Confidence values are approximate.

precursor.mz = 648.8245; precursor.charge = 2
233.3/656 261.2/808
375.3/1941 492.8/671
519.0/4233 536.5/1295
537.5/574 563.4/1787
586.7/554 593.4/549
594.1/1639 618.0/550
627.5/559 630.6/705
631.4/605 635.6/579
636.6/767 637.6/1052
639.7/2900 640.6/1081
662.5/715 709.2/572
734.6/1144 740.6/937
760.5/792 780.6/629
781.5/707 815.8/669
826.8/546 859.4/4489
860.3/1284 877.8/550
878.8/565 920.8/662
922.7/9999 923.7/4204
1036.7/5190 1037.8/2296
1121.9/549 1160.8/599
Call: FLNPYVWSDR
Confidence: 98%
Mods: none | Share of listed intensity explained: 61% | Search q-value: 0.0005 | Protein match: demethylphylloquinone reductase (SELMODRAFT_178273, D8SB41) | Protein's organism: Selaginella moellendorffii
Peaks accounted for: 233.3 is a2 | 261.2 is b2 | 375.3 is b3 | 519.0 is y8 2+ | 563.4 is y4 | 635.6 is b5 | 639.7 is p-H2O 2+ | 662.5 is y5 | 734.6 is b6 | 920.8 is b7 | 922.7 is y7 | 923.7 is y7 13C | 1036.7 is y8 | 1037.8 is y8 13C

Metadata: The origin of the sample is Selaginella moellendorffii. Sample conditions: run type: fraction series; material: green tissue; extract: native protein extract, size exclusion chromatography; fraction: SEC fraction 23. The enzyme used for digestion was trypsin. Acquisition instrument: Orbitrap Fusion Lumos. MS2 resolution: low (0.5 m/z tolerance).